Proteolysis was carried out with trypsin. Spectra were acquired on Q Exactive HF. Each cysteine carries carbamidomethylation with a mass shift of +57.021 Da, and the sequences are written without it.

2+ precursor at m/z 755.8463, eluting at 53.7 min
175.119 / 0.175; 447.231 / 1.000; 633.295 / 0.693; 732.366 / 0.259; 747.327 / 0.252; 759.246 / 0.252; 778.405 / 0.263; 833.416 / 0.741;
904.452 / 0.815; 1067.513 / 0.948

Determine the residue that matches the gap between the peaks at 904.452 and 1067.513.
The gap amounts to 163.061; the matching residue is tyrosine (Y) at residue mass 163.063.

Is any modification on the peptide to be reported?
No modification to report.

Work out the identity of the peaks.
175.12: y1; 447.23: y4; 633.30: y6; 732.37: y7; 747.33: prec-NH3++; 833.42: y8; 904.45: y9; 1067.51: y10

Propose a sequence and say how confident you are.
GSNGQYATVADSANR
Match probability: 0.99

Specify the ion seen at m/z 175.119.
m/z 175.119 corresponds to y1, i.e. the last residue (R), charge 1+.

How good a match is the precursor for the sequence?
Theory gives m/z 755.8477; the error is then -1.8 ppm.